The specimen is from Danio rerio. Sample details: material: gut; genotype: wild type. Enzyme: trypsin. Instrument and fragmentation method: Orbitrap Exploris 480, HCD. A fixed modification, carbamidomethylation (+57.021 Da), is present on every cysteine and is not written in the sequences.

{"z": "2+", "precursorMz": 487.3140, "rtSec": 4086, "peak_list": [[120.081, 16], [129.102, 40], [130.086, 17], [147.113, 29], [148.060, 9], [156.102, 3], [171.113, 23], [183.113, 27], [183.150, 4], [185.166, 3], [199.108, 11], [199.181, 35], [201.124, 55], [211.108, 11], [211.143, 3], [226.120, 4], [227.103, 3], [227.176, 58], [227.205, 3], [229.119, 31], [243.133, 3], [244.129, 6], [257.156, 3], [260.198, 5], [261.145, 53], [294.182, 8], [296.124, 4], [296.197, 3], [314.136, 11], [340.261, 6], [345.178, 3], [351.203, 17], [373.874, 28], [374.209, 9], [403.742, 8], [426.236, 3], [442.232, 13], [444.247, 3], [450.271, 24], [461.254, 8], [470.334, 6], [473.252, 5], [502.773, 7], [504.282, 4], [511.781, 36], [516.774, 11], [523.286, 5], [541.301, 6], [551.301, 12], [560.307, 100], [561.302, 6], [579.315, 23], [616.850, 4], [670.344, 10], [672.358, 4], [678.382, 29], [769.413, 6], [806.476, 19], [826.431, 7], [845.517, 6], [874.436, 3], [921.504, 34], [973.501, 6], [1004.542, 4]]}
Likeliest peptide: KDIFPILK [moderate]
Precursor neutral mass: 972.613 Da
What each peak is:
147.11	y1 +K
260.20	y2 +L
470.33	y4 +PI
845.52	y7 +DIF
244.13	b2 +KD
504.28	b4 +IF
129.10	y1-H2O
130.09	y1-NH3
226.12	b2-H2O
227.10	b2-NH3
120.08	immonium F